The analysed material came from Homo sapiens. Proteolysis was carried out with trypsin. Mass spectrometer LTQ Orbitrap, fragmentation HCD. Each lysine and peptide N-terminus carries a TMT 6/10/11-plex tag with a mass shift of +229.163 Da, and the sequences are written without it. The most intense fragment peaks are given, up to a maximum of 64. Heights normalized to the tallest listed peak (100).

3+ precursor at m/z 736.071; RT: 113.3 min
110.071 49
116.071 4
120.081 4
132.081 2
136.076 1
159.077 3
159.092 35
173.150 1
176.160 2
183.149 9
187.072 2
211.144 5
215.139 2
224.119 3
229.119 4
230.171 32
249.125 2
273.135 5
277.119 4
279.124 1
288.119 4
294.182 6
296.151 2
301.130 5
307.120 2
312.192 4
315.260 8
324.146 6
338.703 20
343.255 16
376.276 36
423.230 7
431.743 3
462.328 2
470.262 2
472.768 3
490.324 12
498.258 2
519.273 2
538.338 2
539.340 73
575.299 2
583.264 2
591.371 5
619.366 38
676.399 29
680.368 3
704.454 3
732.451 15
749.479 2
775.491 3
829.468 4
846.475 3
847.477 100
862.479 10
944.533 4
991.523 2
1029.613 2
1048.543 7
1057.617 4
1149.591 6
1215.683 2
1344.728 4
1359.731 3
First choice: LFELDPLTGEWHYK - very high
PTMs: only the fixed ones | Backbone bonds with an ion: 13 of 13 | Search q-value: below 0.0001 | Protein match: Oxysterol-binding protein-related protein 8 (OSBPL8, Q9BZF1) | Protein's organism: Homo sapiens | Measured neutral mass: 2205.191 Da | Stretches of unproven order: none
Peak labels:
110.071 → immonium H
120.081 → immonium F
136.076 → immonium Y
159.077 → internal TG
159.092 → immonium W
183.149 → internal PL-CO
187.072 → internal GE
211.144 → internal PL
215.139 → internal LT
229.119 → internal LD
230.171 → tag ion
249.125 → internal FE-CO
273.135 → internal HY-CO
277.119 → internal FE
288.119 → internal TGE
294.182 → internal PLT-H2O
296.151 → internal WH-CO
301.130 → internal HY
312.192 → internal PLT
315.260 → a1
324.146 → internal WH
338.703 → y3++
343.255 → b1
376.276 → y1
423.230 → y4-NH3++
431.743 → y4++
462.328 → a2
490.324 → b2
498.258 → internal PLTGE
539.340 → y2
575.299 → y7++
591.371 → a3
619.366 → b3
676.399 → y3
680.368 → y9++
704.454 → a4
732.451 → b4
829.468 → b5-H2O
847.477 → b5
862.479 → y4
944.533 → b6
991.523 → y5
1029.613 → a7
1048.543 → y6
1057.617 → b7
1149.591 → y7
1215.683 → b9
1344.728 → b10
1359.731 → y9